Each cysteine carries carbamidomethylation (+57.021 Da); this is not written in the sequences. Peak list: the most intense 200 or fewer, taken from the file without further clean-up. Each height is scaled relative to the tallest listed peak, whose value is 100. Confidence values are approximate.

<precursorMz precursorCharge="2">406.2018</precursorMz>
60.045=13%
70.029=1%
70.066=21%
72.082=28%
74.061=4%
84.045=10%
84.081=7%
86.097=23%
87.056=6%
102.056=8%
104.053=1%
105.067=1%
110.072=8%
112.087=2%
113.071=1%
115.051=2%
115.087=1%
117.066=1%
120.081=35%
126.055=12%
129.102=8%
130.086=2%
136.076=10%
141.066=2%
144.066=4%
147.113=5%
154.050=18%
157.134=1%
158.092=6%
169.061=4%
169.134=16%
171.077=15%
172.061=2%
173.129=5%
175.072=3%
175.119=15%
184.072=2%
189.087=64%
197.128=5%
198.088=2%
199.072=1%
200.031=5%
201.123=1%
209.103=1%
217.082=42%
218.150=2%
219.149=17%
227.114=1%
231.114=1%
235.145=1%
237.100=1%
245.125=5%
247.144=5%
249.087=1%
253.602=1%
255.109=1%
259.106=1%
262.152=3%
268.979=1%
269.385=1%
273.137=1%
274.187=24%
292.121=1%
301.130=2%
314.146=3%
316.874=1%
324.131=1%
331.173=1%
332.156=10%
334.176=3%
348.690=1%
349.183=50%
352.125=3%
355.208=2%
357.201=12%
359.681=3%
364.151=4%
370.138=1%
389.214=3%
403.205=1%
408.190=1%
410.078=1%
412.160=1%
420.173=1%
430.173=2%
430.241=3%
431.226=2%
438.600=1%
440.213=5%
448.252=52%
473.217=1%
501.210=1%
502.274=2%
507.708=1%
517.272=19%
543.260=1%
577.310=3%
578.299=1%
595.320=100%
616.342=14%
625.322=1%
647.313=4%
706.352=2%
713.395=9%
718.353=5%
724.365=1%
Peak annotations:
* 175.119 = y1
* 262.152 = y2
* 349.183 = y3
* 448.252 = y4
* 595.320 = y5
* 724.365 = y6
* 217.082 = b2
* 364.151 = b3
* 158.092 = y1-17
* 245.125 = y2-17
* 331.173 = y3-18
* 332.156 = y3-17
* 430.241 = y4-18
* 431.226 = y4-17
* 577.310 = y5-18
* 578.299 = y5-17
* 706.352 = y6-18
* 199.072 = b2-18
* 60.045 = a1
* 189.087 = a2
* 175.072 = int SS
* 219.149 = int FV-28
* 247.144 = int FV
* 334.176 = int FVS
* 72.082 = imm V
* 84.045 = imm E-18
* 102.056 = imm E
* 112.087 = imm R-17
* 120.081 = imm F
Peptide candidates:
* SEFVSSR (99%)
PTMs: none | Molecular formula: C34H54N10O13 | Calculated mass: 810.3872 Da | Precursor mass error: +2.3 ppm | Matched intensity: 59% | Bonds covered: 6 of 6 | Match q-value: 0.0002 | Order taken from the database: none
Looks chimeric with: VPVQDVR [z=2] - b2 197.128, y2 274.187, y3 389.214, y4 517.272, y5 616.342, y6 713.395

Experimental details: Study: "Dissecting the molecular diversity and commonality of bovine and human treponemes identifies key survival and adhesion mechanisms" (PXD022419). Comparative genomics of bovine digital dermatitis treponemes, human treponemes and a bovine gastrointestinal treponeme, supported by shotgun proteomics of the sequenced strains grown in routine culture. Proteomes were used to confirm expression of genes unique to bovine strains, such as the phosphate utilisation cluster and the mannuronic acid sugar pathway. Proteolysis was carried out with trypsin. The spectra were recorded on Q Exactive.